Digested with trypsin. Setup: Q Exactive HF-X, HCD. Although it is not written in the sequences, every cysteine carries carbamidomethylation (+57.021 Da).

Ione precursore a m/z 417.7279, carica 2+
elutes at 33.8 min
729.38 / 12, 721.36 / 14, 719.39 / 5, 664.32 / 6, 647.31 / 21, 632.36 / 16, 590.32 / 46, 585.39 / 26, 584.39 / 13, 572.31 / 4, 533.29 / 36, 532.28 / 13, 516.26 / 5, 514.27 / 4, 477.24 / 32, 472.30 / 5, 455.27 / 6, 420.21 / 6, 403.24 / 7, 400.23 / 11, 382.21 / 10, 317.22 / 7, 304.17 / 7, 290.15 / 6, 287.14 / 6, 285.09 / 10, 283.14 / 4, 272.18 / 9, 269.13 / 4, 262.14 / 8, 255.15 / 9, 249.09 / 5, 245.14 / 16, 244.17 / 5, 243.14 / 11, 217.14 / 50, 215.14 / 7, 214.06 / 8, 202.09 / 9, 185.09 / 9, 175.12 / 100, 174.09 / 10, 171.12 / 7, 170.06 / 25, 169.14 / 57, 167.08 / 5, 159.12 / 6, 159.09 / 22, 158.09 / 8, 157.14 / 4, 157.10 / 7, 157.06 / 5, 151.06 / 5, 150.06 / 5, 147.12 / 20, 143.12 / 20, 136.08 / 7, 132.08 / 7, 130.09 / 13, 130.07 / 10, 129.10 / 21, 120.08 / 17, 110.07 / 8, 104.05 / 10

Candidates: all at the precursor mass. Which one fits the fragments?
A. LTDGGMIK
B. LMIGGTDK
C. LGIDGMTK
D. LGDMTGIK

Best fit: B

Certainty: very high
Peaks accounted for: 104.05 is Imm-M | 129.10 is y1-H2O | 130.09 is y1-NH3 | 147.12 is y1 | 217.14 is a2 | 245.14 is b2 | 262.14 is y2 | 420.21 is y4 | 477.24 is y5 | 572.31 is y6-H2O | 590.32 is y6 | 721.36 is y7